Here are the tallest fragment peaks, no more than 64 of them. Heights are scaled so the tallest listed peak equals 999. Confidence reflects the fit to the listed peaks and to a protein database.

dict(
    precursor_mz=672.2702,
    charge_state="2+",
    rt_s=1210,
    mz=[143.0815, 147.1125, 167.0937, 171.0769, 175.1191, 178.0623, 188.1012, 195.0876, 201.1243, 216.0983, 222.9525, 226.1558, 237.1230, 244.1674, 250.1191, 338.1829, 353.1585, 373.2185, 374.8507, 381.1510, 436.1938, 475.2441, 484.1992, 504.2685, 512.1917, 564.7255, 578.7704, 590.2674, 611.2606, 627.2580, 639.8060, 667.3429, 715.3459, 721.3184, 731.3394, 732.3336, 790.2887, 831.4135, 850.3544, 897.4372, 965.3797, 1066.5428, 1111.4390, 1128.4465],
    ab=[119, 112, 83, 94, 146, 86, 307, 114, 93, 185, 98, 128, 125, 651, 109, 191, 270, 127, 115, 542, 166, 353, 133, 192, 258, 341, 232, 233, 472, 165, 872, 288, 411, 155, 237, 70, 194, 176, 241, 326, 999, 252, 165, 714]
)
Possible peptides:
#1 NTYDEMDHYR, high
PTMs: none | Formula: C56H78N16O21S | Calculated mass: 1342.5248 Da | Share of listed intensity explained: 33% | Backbone bonds with an ion: 7 of 9 | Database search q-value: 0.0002 | Neutral mass: 1342.526 Da
Fragment assignments: y1 (175.1191), a2 (188.1012), b2 (216.0983), y2 (338.1829), y3 (475.2441), y8(2+) (564.7255), y4 (590.2674), y6 (850.3544), y7 (965.3797), y8 (1128.4465)
Likely co-fragmented peptide: DAGHMVPM[Oxidation]DQPK (2+), giving y1 (147.1125), y2 (244.1674), b4 (381.1510), b5 (512.1917), b6 (611.2606), y6 (731.3394)

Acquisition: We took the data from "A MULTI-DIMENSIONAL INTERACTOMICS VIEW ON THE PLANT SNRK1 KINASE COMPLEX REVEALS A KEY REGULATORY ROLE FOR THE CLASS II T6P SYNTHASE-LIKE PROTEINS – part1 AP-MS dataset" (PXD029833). The sample derives from Arabidopsis thaliana. The protease here was trypsin.